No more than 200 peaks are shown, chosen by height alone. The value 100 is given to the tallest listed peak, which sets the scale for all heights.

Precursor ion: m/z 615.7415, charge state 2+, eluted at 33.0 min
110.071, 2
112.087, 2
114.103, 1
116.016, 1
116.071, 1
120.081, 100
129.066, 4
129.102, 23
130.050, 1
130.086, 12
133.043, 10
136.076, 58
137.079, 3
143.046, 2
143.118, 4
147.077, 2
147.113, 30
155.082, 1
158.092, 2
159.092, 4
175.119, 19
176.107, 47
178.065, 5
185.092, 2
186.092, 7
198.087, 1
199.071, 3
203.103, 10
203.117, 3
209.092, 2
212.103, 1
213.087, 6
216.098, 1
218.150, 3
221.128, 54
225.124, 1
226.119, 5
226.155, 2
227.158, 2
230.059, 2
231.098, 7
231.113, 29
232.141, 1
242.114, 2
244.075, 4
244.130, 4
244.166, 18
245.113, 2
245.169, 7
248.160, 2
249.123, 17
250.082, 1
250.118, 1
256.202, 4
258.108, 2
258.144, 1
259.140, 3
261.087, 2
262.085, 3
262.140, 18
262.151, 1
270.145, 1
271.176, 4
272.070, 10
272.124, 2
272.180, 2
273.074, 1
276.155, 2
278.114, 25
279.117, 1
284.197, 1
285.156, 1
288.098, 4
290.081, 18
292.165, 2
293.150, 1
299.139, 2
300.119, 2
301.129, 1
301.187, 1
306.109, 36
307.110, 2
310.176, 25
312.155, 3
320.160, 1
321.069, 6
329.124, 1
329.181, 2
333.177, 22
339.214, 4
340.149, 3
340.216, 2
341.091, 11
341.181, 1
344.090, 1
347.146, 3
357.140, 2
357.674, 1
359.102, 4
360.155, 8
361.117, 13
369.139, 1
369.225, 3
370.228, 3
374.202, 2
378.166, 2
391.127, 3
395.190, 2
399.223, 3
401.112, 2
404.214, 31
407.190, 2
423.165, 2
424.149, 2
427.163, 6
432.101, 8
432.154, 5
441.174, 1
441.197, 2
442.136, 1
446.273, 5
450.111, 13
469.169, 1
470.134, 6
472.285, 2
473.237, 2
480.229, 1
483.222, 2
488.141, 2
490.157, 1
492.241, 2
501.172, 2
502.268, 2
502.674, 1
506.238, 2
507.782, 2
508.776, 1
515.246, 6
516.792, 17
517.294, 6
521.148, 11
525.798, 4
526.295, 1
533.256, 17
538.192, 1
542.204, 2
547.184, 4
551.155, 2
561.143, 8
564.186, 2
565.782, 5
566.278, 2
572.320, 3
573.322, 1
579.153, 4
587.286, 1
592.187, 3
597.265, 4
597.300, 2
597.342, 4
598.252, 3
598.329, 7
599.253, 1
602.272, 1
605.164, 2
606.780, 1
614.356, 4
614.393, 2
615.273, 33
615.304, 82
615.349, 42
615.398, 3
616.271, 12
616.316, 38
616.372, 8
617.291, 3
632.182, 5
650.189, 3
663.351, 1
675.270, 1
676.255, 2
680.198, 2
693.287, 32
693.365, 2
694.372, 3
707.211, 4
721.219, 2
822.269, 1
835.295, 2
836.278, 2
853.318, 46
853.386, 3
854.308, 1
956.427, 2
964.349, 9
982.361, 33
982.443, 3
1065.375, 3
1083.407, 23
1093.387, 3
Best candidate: FTEC[Carbamidomethyl]C[Carbamidomethyl]Q[Deamidated]AADK (confidence 99%)
Calculated monoisotopic mass: 1229.4693 Da
Share of listed intensity explained: 45%
Protein's organism: Homo sapiens
Measured neutral mass: 1229.468 Da
Order not fixed by the main ion series: none
What each peak is: 120.08 -> imm(F) | 129.10 -> y(1)-H2O | 130.09 -> y(1)-NH3 | 133.04 -> imm(C(cam)) | 147.11 -> y(1) | 203.10 -> TE-CO internal | 213.09 -> TE-H2O internal | 221.13 -> a(2) | 231.10 -> TE internal | 231.11 -> b(2)-H2O | 244.13 -> y(2)-H2O | 245.11 -> y(2)-NH3 | 249.12 -> b(2) | 258.11 -> AAD internal | 262.09 -> EC[Carbamidomethyl]-CO internal | 262.14 -> y(2) | 272.07 -> EC[Carbamidomethyl]-H2O internal | 272.12 -> Q[Deamidated]AA internal | 273.07 -> EC[Carbamidomethyl]-H2O internal M+1 | 290.08 -> EC[Carbamidomethyl] internal | 321.07 -> C[Carbamidomethyl]C[Carbamidomethyl] internal | 333.18 -> y(3) | 347.15 -> y(6)^2 | 360.16 -> b(3)-H2O | 361.12 -> C[Carbamidomethyl]Q[Deamidated]A internal | 378.17 -> b(3) | 391.13 -> TEC[Carbamidomethyl] internal | 404.21 -> y(4) | 427.16 -> y(7)^2 | 432.10 -> EC[Carbamidomethyl]C[Carbamidomethyl]-H2O internal | 432.15 -> C[Carbamidomethyl]Q[Deamidated]AA internal | 450.11 -> EC[Carbamidomethyl]C[Carbamidomethyl] internal | 515.25 -> y(5)-H2O | 521.15 -> C[Carbamidomethyl]C[Carbamidomethyl]Q[Deamidated]A internal | 533.26 -> y(5) | 538.19 -> b(4) | 542.20 -> y(9)^2 | 551.16 -> TEC[Carbamidomethyl]C[Carbamidomethyl] internal | 579.15 -> EC[Carbamidomethyl]C[Carbamidomethyl]Q[Deamidated] internal | 675.27 -> y(6)-H2O | 676.26 -> y(6)-NH3 | 693.29 -> y(6) | 853.32 -> y(7) | 964.35 -> y(8)-H2O | 982.36 -> y(8) | 1083.41 -> y(9)

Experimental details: The biological material was derived from Homo sapiens. Sample conditions: clinical group: histologically normal; time: fetal; material: placenta; extract: basic reversed-phase peptide fractionation; method: basic reversed-phase fractionation, LTQ Orbitrap Elite; fraction: 14. Fragmentation by HCD.